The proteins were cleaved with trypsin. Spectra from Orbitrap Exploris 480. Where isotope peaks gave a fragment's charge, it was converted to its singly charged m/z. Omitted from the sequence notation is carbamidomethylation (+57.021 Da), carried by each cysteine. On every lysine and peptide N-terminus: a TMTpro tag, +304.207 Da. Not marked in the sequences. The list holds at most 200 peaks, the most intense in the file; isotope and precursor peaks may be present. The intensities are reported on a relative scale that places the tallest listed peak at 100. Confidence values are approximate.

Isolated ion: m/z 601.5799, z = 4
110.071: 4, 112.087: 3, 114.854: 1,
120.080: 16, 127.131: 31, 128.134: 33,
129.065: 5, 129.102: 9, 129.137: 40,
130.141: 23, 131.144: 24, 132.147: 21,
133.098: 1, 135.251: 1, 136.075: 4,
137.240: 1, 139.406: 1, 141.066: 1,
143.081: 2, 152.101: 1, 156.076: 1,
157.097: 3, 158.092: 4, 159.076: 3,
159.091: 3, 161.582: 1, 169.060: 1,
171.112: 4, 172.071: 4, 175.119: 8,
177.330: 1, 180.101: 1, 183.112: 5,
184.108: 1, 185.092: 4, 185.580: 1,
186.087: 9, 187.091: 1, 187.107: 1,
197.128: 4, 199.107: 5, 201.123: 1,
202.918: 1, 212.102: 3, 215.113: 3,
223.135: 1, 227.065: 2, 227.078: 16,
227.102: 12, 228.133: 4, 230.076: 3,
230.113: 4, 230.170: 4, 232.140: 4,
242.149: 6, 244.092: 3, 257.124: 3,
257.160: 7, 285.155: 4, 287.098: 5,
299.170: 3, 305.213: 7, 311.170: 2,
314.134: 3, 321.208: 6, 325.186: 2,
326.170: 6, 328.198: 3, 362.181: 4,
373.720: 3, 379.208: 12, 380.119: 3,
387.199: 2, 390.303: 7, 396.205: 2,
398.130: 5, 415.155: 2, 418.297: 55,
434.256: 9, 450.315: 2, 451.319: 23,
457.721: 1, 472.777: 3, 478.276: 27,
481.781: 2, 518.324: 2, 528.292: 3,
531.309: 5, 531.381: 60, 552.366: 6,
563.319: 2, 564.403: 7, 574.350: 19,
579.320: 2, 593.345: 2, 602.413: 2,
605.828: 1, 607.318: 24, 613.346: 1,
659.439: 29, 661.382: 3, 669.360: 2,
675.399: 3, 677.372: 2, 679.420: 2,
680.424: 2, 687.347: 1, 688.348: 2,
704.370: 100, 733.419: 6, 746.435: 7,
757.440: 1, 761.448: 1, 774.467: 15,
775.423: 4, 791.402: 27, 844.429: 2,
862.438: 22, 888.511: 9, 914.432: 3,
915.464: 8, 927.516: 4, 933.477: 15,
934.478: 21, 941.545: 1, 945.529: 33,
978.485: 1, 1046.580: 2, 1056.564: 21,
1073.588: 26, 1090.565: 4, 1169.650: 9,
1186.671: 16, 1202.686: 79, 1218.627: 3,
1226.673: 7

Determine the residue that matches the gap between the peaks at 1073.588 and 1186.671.
The spacing of 113.083 matches leucine or isoleucine (L/I), whose residue mass is 113.084.

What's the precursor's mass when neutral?
It is 2402.290 Da, since (m/z − 1.00728) × 4 gives that value.

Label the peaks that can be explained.
y1 +R = 175.119 | y2 +G = 232.140 | y3 +F = 379.208 | y4 +V = 478.276 | y5 +E = 607.318 | y6 +P = 704.370 | y7 +S = 791.402 | y7^2 = 396.205 | y8 +A = 862.438 | y9 +A = 933.477 | b1 +L = 418.297 | b2 +L = 531.381 | b3 +Q = 659.439 | b4 +D = 774.467 | b5 +N = 888.511 | b6 +G = 945.529 | b7 +Q = 1073.588 | b8 +L = 1186.671 | y1-17 = 158.092 | y2-17 = 215.113 | y3-17 = 362.181 | y6-17 = 687.347 | y7-18^2 = 387.199 | y8-18 = 844.429 | y9-18 = 915.464 | b4-17 = 757.440 | b6-18 = 927.516 | b7-17 = 1056.564 | b8-17 = 1169.650 | b9-17 = 1226.673 | a1 = 390.303 | internal GA = 129.065 | internal GV-28 = 129.102 | internal AS-18 = 141.066 | internal AA = 143.081 | internal GV = 157.097 | internal AS = 159.076 | internal LG = 171.112 | internal NG = 172.071 | internal SP = 185.092 | internal GQ = 186.087 | internal PE-28 = 199.107 | internal AAS-18 = 212.102 | internal PE = 227.102 | internal AGV = 228.133 | internal DN = 230.076 | internal AAS = 230.113 | internal LQ = 242.149 | internal QD = 244.092 | internal GAGV = 285.155 | internal DNG = 287.098 | internal GQL = 299.170 | internal SPE = 314.134 | internal PEV = 326.170 | internal QDNG = 415.155 | Imm-R-17 = 112.087 | Imm-F = 120.080 | whole tag = 305.213 | tag reporter = 127.131 | tag reporter = 128.134 | tag reporter = 129.137 | tag reporter = 130.141 | tag reporter = 131.144 | tag reporter = 132.147 | internal GQ 13C = 187.091

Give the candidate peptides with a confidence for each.
LLQDNGQLGAGVAASPEVFGR, confident, 99%

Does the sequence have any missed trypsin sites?
None present.